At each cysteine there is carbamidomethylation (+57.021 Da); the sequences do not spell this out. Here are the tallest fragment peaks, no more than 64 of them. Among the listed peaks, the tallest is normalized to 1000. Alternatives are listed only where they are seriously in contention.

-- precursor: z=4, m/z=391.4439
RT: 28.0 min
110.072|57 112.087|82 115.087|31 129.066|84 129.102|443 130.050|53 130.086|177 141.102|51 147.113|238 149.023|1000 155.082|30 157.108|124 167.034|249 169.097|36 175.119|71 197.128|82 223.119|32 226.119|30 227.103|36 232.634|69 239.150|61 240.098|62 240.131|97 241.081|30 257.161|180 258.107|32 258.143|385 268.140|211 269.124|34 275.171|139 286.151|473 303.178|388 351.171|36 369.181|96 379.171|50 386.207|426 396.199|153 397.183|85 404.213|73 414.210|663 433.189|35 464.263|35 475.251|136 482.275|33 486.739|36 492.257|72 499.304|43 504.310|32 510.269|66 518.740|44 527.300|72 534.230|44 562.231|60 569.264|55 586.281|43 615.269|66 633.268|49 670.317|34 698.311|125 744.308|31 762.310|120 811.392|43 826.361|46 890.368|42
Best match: REQLM(+15.99)REEAEQK (0.99)
Elemental formula: C62H107N21O24S
Ions assigned:
110.072|57[n/a] 112.087|82[imm R-NH3] 115.087|31[n/a] 129.066|84[n/a] 129.102|443[y1-H2O] 130.050|53[n/a] 130.086|177[y1-NH3] 141.102|51[n/a] 147.113|238[y1] 149.023|1000[n/a] 155.082|30[n/a] 157.108|124[n/a] 167.034|249[n/a] 169.097|36[n/a] 175.119|71[n/a] 197.128|82[n/a] 223.119|32[n/a] 226.119|30[n/a] 227.103|36[n/a] 232.634|69[n/a] 239.150|61[n/a] 240.098|62[internal-EQ-H2O] 240.131|97[n/a] 241.081|30[n/a] 257.161|180[y2-H2O] 258.107|32[internal-EQ] 258.143|385[y2-NH3] 268.140|211[b2-H2O] 269.124|34[b2-NH3] 275.171|139[y2] 286.151|473[b2] 303.178|388[n/a] 351.171|36[n/a] 369.181|96[n/a] 379.171|50[n/a] 386.207|426[n/a] 396.199|153[b3-H2O] 397.183|85[b3-NH3] 404.213|73[y3] 414.210|663[b3] 433.189|35[internal-M(+15.99)RE] 464.263|35[n/a] 475.251|136[y4] 482.275|33[n/a] 486.739|36[y8-CH4SO^2] 492.257|72[n/a] 499.304|43[n/a] 504.310|32[n/a] 510.269|66[b4-NH3] 518.740|44[y8^2] 527.300|72[n/a] 534.230|44[n/a] 562.231|60[internal-M(+15.99)REE] 569.264|55[n/a] 586.281|43[y5-H2O] 615.269|66[n/a] 633.268|49[n/a] 670.317|34[n/a] 698.311|125[n/a] 744.308|31[n/a] 762.310|120[n/a] 811.392|43[n/a] 826.361|46[n/a] 890.368|42[n/a]

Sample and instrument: This one is from Homo sapiens. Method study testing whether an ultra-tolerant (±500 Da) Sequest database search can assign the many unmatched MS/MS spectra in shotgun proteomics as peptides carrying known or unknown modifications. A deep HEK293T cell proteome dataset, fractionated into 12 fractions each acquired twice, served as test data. The sample: strain: HEK293T; material: cells; method: Q Exactive, data-dependent MS/MS. enzyme=trypsin. The data were collected using HCD fragmentation.